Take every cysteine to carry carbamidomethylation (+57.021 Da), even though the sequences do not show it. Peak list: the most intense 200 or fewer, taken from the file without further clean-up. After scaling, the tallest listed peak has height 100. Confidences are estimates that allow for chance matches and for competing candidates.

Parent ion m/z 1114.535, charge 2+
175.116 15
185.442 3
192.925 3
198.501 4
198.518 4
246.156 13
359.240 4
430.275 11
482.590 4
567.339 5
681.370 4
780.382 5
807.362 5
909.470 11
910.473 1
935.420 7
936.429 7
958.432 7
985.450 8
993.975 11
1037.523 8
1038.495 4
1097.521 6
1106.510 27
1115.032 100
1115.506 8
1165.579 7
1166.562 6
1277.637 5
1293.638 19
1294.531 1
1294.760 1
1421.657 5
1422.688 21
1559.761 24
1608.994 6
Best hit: LEAGPSDHQQQQNNNHAIAR (prob. 99%)
PTMs: none
Intensity explained: 31%
Bond coverage: 11 of 19
Species: Sordaria macrospora
Annotation:
| m/z | ion |
|---|---|
| 175.116 | y1 +R |
| 246.156 | y2 +A |
| 359.240 | y3 +I |
| 430.275 | y4 +A |
| 567.339 | y5 +H |
| 681.370 | y6 +N |
| 909.470 | y8 +NN |
| 1037.523 | y9 +Q |
| 1165.579 | y10 +Q |
| 1293.638 | y11 +Q |
| 807.362 | b8 |
| 935.420 | b9 +Q |
| 910.473 | y8 isotope |
| 936.429 | b9 isotope |

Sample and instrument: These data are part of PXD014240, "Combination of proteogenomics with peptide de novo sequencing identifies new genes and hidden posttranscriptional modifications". Species of origin: Sordaria macrospora. Protein cleavage by trypsin.